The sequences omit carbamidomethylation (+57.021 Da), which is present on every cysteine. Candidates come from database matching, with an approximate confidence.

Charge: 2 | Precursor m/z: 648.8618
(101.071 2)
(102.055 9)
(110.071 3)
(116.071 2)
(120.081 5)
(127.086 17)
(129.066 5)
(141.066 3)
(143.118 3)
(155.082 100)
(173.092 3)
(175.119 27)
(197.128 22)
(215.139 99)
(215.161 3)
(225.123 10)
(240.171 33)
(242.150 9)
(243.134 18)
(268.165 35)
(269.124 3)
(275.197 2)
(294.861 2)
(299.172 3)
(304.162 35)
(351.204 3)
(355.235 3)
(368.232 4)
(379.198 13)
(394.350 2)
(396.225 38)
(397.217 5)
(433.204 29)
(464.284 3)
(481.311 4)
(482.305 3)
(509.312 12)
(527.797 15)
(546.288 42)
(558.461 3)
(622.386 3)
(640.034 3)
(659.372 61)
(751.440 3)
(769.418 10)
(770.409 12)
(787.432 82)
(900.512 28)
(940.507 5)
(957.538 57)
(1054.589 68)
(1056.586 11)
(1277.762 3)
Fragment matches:
155.082: internal-PG
215.139: a2+
787.432: y6+
1054.589: y9+
659.372: y5+
957.538: y8+
546.288: y4+
396.225: internal-PGIQ
304.162: y2+
268.165: internal-LPG
433.204: y3+
900.512: y7+
175.119: y1+
243.134: b2+
127.086: internal-PG-CO
527.797: y9++
379.198: b4-H2O+
509.312: internal-PGIQL
770.409: y6-NH3+
769.418: y6-H2O+
225.123: b2-H2O+
242.150: internal-IQ
102.055: a1+
940.507: y8-NH3+
751.440: b7+
355.235: internal-IQL
299.172: internal-GIQ
101.071: imm. Q
Rank 1: ELPGIQLLEER [uncertain, 50%]; or ELPGLQLLEER [uncertain, 50%]
These differ only by I and L, which have the same mass.
Precursor neutral mass: 1295.709 Da

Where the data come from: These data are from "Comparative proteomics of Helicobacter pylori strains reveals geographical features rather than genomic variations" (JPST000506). Conditions of this sample: organism: Helicobacter pylori. The peptides come from proteins digested with trypsin.